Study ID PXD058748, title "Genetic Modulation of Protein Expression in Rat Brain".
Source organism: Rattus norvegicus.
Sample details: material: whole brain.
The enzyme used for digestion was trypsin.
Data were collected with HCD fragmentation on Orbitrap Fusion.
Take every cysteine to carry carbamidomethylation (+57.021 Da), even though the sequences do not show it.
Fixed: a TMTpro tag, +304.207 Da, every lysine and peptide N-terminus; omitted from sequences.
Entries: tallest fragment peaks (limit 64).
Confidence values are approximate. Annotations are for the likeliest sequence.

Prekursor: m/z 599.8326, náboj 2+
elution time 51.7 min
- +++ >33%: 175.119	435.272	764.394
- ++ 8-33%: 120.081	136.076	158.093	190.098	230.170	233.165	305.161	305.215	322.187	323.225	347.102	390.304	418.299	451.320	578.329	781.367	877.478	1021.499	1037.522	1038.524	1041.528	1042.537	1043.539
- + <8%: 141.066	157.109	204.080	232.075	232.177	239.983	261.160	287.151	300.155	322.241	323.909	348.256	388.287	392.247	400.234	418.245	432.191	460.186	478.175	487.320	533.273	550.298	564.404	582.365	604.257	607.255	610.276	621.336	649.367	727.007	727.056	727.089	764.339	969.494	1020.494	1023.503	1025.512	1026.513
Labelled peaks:
- y(1), 175.119
- y(2), 322.187
- y(3), 435.272
- y(4), 550.298
- y(5), 621.336
- y(6), 781.367
- b(1), 418.299
- b(2), 578.329
- b(3), 649.367
- b(4), 764.394
- b(5), 877.478
- y(1)-H2O, 157.109
- y(1)-NH3, 158.093
- y(2)-NH3, 305.161
- y(3)-NH3, 418.245
- y(4)-NH3, 533.273
- y(6)-NH3, 764.339
- a(1), 390.304
- int CA-CO, 204.080
- int CA, 232.075
- int LF-CO, 233.165
- int LF, 261.160
- int ADL, 300.155
- int CAD, 347.102
- int CADL, 460.186
- Imm-F, 120.081
- cleaved tag, 305.215
Top candidate: ICADLFR [low]; LCADLFR [low]
Mass alone cannot separate the I and L versions.
Observed mass: 1197.651 Da